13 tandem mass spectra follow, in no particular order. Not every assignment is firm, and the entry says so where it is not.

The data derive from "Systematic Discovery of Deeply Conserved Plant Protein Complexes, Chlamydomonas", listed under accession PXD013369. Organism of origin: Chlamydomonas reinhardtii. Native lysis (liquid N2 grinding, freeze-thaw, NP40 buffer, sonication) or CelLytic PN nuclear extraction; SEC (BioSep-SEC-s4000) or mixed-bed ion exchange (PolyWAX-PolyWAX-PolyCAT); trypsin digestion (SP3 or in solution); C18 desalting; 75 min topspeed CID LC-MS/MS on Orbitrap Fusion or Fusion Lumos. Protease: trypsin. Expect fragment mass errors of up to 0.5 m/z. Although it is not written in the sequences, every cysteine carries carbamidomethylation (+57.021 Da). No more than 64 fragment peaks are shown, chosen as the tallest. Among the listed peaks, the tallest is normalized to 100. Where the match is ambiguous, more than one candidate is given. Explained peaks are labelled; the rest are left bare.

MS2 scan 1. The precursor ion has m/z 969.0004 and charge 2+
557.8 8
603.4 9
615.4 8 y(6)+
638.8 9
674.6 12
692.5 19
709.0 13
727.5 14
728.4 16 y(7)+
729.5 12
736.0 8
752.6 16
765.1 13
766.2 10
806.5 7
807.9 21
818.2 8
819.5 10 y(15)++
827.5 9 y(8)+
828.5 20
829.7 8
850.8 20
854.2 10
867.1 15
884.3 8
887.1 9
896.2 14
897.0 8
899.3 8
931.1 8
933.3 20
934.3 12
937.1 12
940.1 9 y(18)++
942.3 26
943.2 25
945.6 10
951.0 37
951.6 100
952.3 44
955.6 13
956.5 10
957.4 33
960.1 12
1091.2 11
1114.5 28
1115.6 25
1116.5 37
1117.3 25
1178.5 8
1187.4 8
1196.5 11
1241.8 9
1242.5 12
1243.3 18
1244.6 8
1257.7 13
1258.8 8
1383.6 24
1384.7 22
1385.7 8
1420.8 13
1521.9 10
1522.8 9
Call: GLGAFAYDDQAVLAQVAAR isolated at M+1
Probability: 0.50

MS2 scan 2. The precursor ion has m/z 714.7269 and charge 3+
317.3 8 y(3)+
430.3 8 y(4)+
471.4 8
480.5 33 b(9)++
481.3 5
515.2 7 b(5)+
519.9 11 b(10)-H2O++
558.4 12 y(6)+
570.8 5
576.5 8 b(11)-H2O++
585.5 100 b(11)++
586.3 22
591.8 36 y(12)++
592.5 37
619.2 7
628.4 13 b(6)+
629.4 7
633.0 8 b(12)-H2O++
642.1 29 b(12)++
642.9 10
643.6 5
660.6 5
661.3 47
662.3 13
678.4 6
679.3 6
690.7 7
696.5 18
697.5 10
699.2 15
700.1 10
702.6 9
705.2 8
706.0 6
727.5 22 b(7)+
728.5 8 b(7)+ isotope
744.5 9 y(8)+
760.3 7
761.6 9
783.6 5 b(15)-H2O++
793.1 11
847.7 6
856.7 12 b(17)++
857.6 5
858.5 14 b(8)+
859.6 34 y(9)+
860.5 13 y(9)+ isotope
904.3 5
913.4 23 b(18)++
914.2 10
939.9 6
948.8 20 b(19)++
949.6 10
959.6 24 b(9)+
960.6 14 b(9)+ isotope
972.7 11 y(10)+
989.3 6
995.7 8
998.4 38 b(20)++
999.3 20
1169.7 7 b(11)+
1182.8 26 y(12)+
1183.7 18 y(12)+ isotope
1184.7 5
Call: RDATALVMTPLLDDAGALAVK isolated at M+1
Probability: 0.99
Monoisotopic mass: 2140.1562 Da
Explained intensity: 60%
Order not fixed by the main ion series: R1-A5, P10-L11, D14-A15, G16-A17

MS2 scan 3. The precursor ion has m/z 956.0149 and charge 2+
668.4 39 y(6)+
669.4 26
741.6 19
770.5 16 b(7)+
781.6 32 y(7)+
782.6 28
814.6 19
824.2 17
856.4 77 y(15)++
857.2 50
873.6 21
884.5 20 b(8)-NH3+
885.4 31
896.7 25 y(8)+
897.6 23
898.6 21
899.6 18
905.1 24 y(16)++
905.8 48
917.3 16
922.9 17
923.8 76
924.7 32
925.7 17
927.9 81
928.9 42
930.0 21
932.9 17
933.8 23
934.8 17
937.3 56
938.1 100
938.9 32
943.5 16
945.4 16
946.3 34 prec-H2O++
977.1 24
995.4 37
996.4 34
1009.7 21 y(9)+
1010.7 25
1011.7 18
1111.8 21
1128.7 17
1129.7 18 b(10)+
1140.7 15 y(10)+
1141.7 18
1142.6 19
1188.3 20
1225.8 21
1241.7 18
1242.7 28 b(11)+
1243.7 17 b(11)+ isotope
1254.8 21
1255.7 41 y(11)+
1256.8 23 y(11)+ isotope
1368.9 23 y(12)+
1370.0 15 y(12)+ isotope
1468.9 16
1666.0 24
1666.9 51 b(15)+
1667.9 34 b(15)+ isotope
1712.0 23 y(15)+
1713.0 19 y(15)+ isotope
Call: TPPM[Oxidation]VLN[Deamidated]MLDLPVLDPK isolated at M+1
Probability: 0.90
Monoisotopic mass: 1908.9941 Da
Explained intensity: 32%
Order not fixed by the main ion series: P3-V5, P12-D15, P16-K17

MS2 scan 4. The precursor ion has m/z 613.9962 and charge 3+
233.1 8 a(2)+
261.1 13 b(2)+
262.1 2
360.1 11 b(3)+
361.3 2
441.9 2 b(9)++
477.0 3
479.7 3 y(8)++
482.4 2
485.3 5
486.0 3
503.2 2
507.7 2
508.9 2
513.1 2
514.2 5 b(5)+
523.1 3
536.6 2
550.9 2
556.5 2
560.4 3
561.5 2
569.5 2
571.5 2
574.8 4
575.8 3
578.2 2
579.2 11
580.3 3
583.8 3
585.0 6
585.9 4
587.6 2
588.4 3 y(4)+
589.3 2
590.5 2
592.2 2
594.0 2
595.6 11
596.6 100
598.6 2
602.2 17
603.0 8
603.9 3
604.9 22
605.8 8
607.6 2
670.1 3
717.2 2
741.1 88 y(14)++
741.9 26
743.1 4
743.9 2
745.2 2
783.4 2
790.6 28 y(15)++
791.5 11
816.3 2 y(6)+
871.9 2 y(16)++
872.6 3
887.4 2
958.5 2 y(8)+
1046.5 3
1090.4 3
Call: PYVPGGVVLAAVEEHFR
Probability: 0.99
Monoisotopic mass: 1838.9679 Da
Explained intensity: 34%
Order not fixed by the main ion series: P4-G5, G6-L9, V12-E13, E14-R17

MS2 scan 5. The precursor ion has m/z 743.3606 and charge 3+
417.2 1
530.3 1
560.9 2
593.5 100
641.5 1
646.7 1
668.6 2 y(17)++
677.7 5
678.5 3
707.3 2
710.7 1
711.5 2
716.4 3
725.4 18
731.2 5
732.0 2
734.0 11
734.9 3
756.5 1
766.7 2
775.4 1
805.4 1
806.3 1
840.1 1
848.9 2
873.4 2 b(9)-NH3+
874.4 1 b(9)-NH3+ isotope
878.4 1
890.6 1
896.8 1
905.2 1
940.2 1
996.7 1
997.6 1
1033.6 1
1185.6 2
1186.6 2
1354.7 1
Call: LHQALVGNGSSGGGGAAGCGAVSGGK isolated at M+2
Probability: 0.45
Also possible: LHQALVGN[Deamidated]GSSGGGGAAGCGAVSGGK isolated at M+1 [0.05]

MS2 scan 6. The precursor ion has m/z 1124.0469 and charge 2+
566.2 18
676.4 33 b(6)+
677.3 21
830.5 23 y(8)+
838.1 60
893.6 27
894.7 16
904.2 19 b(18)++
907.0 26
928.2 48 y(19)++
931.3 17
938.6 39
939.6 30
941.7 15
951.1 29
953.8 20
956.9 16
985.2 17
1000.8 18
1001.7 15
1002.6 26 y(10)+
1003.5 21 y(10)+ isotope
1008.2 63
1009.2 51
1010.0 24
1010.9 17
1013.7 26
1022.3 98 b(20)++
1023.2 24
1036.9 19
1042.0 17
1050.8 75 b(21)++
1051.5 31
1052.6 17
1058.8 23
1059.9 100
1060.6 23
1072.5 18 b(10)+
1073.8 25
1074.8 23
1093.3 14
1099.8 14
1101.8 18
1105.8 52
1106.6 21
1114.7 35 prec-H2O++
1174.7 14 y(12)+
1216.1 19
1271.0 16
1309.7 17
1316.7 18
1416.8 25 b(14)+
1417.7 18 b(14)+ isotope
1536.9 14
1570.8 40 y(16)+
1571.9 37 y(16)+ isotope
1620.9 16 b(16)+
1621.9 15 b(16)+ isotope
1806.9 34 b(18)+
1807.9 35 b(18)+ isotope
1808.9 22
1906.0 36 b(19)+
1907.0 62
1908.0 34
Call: MPYAGRPPMAATATGFGEVHGK isolated at M+1
Probability: 0.98
Monoisotopic mass: 2245.0772 Da
Explained intensity: 36%
Order not fixed by the main ion series: M1-Y3, A4-R6, P7-A10, A11-T12, A13-T14, G15-F16, G17-E18

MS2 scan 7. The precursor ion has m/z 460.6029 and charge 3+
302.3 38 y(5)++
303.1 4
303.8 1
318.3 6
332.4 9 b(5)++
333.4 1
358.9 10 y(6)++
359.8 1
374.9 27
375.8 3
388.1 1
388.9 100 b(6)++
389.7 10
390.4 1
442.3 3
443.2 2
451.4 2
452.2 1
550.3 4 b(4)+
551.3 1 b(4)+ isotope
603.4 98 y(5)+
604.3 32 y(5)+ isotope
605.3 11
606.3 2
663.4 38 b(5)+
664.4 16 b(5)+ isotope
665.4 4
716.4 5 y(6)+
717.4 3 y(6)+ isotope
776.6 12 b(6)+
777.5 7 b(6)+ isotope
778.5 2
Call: VRFFIIPDMLK isolated at M+1
Probability: 0.80

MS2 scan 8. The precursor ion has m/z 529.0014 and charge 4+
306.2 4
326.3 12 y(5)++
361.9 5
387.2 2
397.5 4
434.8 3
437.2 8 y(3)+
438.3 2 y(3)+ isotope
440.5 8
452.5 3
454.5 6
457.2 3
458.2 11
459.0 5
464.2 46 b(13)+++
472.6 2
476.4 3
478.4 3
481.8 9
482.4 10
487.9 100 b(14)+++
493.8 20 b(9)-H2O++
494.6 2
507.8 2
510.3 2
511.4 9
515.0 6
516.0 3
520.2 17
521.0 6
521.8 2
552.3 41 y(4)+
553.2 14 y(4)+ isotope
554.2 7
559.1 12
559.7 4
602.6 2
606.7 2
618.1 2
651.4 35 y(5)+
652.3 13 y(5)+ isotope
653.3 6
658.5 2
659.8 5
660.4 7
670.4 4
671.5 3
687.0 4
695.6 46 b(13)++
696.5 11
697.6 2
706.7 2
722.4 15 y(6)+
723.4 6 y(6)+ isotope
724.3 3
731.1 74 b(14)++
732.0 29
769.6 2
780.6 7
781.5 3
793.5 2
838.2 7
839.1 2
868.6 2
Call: WFGKGDKNAADQAAVDMMR isolated at M+2
Probability: 0.90
Monoisotopic mass: 2109.9724 Da
Explained intensity: 62%
Order not fixed by the main ion series: W1-A13, M17-R19

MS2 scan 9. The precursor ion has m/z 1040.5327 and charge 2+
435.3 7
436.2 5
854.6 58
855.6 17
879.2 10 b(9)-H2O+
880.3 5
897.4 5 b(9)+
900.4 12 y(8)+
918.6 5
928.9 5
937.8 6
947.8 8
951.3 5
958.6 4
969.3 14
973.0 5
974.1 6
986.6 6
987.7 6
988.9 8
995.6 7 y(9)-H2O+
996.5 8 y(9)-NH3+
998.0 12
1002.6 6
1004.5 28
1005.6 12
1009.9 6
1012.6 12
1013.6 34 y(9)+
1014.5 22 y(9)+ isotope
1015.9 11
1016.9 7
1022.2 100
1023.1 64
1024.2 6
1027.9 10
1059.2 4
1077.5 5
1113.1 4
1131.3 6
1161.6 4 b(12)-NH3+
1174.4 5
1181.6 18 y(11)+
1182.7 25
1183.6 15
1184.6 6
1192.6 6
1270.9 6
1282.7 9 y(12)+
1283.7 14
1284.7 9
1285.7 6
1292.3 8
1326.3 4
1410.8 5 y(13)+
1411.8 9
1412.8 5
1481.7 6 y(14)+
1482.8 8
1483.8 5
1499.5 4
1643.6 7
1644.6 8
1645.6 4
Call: GFSGTFAQTPAIFTGLTAYK isolated at M+2
Probability: 0.85
Monoisotopic mass: 2077.0520 Da
Explained intensity: 19%
Order not fixed by the main ion series: G1-F6, P10-A11, F13-K20

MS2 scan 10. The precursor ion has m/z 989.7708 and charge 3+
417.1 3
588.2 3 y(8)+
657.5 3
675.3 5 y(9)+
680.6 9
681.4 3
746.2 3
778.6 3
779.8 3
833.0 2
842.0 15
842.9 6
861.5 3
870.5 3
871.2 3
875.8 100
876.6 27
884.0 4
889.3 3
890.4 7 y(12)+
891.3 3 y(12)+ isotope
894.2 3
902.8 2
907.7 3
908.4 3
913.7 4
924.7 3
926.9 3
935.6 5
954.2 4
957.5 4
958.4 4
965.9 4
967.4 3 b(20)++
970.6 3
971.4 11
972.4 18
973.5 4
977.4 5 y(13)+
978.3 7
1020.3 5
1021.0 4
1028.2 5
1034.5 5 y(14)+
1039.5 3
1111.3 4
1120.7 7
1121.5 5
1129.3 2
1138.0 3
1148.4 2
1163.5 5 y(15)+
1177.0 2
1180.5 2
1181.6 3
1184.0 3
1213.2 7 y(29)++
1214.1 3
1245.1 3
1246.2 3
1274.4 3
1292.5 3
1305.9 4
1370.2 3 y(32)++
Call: VEEGQGQGQGQAGGSGLLEEGSGSASGAGGGGGR with a sodium ion in place of a proton (+21.982 Da) (unlocalised)
Probability: 0.90

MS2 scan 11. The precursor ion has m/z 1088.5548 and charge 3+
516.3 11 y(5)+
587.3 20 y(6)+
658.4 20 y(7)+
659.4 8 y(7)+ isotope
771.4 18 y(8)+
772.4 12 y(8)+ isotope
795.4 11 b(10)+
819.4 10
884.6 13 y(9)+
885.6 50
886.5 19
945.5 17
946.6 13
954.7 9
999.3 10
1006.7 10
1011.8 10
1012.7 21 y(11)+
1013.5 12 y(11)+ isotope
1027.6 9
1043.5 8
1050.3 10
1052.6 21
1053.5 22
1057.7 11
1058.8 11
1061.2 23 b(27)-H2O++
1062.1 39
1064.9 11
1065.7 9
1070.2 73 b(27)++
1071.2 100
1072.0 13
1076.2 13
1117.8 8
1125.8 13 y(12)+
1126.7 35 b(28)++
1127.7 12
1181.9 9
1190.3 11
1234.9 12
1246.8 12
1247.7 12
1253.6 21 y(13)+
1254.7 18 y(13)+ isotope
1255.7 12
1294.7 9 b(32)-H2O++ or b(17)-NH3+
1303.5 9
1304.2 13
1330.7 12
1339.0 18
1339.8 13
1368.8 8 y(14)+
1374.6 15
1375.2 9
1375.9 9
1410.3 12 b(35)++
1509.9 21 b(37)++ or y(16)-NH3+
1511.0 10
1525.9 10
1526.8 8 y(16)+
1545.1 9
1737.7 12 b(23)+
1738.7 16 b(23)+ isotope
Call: APDGLGAGGVGGGGSSNGGGGVVSAN[Deamidated]QLGALLAAAQAAR
Probability: 0.35
Also possible: APDGLGAGGVGGGGSSN[Deamidated]GGGGVVSANQLGALLAAAQAAR [0.25]; APDGLGAGGVGGGGSSNGGGGVVSANQ[Deamidated]LGALLAAAQAAR [0.25]

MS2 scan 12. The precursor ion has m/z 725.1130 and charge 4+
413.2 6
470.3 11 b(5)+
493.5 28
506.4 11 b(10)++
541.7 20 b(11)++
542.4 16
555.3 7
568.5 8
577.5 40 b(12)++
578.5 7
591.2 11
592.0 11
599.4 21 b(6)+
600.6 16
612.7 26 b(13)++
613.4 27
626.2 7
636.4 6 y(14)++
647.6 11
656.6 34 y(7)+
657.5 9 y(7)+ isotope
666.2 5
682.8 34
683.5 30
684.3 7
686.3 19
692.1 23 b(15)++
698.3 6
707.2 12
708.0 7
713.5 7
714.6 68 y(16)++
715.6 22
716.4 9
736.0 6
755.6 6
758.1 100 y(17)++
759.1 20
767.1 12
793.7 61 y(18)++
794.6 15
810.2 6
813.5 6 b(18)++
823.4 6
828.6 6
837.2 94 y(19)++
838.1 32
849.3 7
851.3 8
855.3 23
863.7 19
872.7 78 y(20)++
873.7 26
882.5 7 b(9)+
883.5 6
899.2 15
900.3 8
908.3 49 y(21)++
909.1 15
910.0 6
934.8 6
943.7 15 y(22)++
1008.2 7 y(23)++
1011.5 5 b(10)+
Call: KAQAAEPGEEAAASASGVAEVGGDSAAAAKPK isolated at M+1
Probability: 0.99
Monoisotopic mass: 2895.4210 Da
Explained intensity: 55%
Order not fixed by the main ion series: K1-A5, P7-E9, G17-V18, A19-S25, A26-K32

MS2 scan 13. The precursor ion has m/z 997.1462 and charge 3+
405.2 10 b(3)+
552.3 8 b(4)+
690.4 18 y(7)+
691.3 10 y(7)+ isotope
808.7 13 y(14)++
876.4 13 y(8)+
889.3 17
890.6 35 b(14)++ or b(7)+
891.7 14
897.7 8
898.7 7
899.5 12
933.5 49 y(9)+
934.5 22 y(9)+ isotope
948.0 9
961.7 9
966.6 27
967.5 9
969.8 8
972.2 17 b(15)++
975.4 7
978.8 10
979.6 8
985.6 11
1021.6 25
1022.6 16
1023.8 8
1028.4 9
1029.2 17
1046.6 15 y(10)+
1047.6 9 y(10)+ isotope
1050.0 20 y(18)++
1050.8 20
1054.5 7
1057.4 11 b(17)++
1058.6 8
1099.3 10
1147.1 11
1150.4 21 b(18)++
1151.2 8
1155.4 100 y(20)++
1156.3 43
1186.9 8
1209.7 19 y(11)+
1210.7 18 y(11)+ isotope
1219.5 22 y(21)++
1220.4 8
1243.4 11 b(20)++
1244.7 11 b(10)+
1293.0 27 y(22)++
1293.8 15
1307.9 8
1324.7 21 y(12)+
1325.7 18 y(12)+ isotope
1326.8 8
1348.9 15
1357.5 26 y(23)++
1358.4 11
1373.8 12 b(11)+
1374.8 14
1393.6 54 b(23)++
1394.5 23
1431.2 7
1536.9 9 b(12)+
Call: FQEFKPLPAWEYKDYLGWGEQGDGK isolated at M+1
Probability: 0.99
Monoisotopic mass: 2987.4130 Da
Explained intensity: 58%
Order not fixed by the main ion series: F1-Q2, P6-L7, P8-W10, G19-E20, Q21-D23, G24-K25